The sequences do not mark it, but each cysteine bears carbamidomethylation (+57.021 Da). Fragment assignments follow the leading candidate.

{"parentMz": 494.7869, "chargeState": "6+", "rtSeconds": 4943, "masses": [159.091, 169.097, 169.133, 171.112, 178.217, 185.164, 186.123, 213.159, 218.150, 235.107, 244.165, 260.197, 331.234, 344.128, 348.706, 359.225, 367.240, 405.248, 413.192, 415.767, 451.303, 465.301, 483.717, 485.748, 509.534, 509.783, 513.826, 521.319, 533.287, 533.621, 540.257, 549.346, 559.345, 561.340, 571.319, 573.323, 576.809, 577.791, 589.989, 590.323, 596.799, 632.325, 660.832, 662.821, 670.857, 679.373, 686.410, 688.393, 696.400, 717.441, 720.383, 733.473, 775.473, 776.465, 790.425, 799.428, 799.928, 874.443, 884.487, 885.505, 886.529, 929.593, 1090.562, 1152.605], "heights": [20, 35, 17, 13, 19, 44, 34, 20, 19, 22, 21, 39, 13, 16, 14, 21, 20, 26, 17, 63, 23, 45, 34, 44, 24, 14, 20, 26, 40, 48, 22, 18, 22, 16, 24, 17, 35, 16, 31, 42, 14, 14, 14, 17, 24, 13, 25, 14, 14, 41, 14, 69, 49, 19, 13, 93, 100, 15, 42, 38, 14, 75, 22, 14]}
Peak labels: 218.15 -> y2, 331.23 -> y3, 559.35 -> y5, 688.39 -> y6, 1090.56 -> y9, 670.86 -> y11^2, 799.43 -> y14^2, 533.29 -> y14^3, 884.49 -> y16^2, 589.99 -> y16^3, 213.16 -> b2, 733.47 -> b7, 367.24 -> b7^2, 415.77 -> b8^2, 929.59 -> b9, 465.30 -> b9^2, 513.83 -> b10^2, 549.35 -> b11^2, 790.43 -> y14-H2O^2, 185.16 -> a2, 405.25 -> internal PPLP, 533.62 -> y14^3 M+1, 590.32 -> y16^3 M+1, 799.93 -> y14^2 M+1
Proposed peptide: LVGRPPLPVPAVGIGTVHLHQHEDILAK
Probability correct: 99%
Modified residues: none; Molecular formula: C136H223N39O35; Theoretical neutral mass: 2962.6869 Da; Explained intensity: 51%; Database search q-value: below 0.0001; Protein: 2-oxoadipate dehydrogenase complex component E1 (DHTKD1, Q96HY7); Observed mass: 2962.678 Da

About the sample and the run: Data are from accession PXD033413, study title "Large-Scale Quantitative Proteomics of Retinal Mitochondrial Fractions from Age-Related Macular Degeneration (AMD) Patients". The sample analysed here came from Homo sapiens. Sample details: material: retinal pigment epithelium, organelle-enriched fraction; clinical group: early AMD (Minnesota Grading System stage 2). Enzymatic digestion was performed using trypsin. Source instrument: Orbitrap Fusion Lumos.